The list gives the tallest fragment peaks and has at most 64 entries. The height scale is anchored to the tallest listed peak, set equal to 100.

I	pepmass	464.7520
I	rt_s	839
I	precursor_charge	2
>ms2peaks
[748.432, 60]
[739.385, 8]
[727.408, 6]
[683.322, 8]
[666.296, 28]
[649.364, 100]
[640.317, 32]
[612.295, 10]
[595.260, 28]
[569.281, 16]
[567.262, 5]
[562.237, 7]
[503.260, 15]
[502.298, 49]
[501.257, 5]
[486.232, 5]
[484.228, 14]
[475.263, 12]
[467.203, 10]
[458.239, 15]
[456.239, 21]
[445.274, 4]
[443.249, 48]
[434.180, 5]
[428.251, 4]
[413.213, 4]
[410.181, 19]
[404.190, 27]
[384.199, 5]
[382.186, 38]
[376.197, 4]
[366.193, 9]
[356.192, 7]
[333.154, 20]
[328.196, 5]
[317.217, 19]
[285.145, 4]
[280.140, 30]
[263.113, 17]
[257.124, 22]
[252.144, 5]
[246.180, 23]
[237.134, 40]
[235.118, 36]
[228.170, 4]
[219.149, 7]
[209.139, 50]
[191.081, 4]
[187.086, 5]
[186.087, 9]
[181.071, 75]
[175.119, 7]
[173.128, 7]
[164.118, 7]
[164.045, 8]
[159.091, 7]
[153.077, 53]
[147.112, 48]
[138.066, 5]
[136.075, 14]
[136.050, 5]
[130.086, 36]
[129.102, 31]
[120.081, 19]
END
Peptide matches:
1) (+43.01)-HVFGQAVK - 99%
Bonds covered: 7 of 7
Species: Homo sapiens
Observed mass: 927.489 Da
Assigned peaks:
120.081,immonium F
129.102,y1-H2O
130.086,y1-NH3
147.112,y1
153.077,a1
181.071,b1
186.087,int(GQ)
228.170,y2-H2O
246.180,y2
252.144,a2
257.124,int(GQA)
280.140,b2
317.217,y3
333.154,int(FGQ)
356.192,int(GQAV)
404.190,int(FGQA)
428.251,y4-NH3
445.274,y4
456.239,prec-NH3++
484.228,b4
502.298,y5
595.260,b5-NH3
649.364,y6
666.296,b6-NH3
683.322,b6
748.432,y7

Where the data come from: The sample was prepared from Homo sapiens. Conditions of this sample: run type: fraction series; strain: HEK293; material: cells; dose: 1 mg peptide; fraction: 06. The digestion used trypsin. The spectra were recorded with HCD fragmentation.